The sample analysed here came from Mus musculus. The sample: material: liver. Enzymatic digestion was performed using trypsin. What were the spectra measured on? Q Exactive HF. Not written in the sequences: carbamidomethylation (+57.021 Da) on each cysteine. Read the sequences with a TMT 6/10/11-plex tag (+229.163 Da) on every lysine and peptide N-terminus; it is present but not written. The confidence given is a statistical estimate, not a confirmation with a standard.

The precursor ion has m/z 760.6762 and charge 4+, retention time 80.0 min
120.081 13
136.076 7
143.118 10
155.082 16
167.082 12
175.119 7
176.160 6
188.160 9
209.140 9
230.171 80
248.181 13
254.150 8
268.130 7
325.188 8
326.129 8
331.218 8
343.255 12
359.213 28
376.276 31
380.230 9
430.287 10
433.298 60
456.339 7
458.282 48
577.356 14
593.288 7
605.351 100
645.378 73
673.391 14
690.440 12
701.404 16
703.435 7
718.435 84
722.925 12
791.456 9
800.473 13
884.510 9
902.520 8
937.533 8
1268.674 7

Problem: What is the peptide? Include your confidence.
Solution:
- EVFLPSTPGLGMHVEVKDPDGK - 0.99

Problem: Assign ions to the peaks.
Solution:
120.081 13 immonium F
136.076 7 unknown
143.118 10 unknown
155.082 16 internal-PG
167.082 12 unknown
175.119 7 unknown
176.160 6 unknown
188.160 9 unknown
209.140 9 unknown
230.171 80 intact tag
248.181 13 unknown
254.150 8 unknown
268.130 7 unknown
325.188 8 internal-PGLG
326.129 8 internal-GMH
331.218 8 a1+
343.255 12 unknown
359.213 28 b1+
376.276 31 y1+
380.230 9 unknown
430.287 10 a2+
433.298 60 y2+
456.339 7 unknown
458.282 48 b2+
577.356 14 a3+
593.288 7 internal-PGLGMH
605.351 100 b3+
645.378 73 y4+
673.391 14 y8++
690.440 12 a4+
701.404 16 internal-EVKD
703.435 7 unknown
718.435 84 b4+
722.925 12 y9++
791.456 9 y10++
800.473 13 unknown
884.510 9 b6-H2O+
902.520 8 b6+
937.533 8 unknown
1268.674 7 unknown

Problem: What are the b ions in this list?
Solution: b1, b2, b3, b4 and b6.